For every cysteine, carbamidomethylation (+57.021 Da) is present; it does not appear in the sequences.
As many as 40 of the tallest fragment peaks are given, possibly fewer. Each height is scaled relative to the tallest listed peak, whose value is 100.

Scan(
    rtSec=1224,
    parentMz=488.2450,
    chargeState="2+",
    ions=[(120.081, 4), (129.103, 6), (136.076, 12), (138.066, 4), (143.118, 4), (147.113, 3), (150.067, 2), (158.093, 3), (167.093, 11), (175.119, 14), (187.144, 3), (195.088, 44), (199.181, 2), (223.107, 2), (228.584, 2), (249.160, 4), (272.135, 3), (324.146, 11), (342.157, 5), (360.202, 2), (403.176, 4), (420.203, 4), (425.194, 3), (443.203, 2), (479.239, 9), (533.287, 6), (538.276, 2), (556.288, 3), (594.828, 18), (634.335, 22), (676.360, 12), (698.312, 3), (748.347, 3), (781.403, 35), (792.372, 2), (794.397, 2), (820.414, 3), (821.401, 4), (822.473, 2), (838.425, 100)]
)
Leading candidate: HGFTIMNR
Assignment confidence: very high, 99%
Mods: none
Mass error: -0.2 ppm
Bond coverage: 6 of 7
Taxon: Homo sapiens
Ions assigned:
ion	m/z
immonium F	120.081
y1-NH3	158.093
a2	167.093
y1	175.119
b2	195.088
y2-NH3	272.135
b3-H2O	324.146
b3	342.157
y3-NH3	403.176
y3	420.203
b4-H2O	425.194
b4	443.203
p-H2O++	479.239
y4	533.287
b5-H2O	538.276
b5	556.288
y5	634.335
y6	781.403
y7-H2O	820.414
y7-NH3	821.401
y7	838.425

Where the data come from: The sample was taken from Homo sapiens. Digestion: trypsin. Fragmentation was carried out by HCD, with Orbitrap Exploris 480 as the instrument.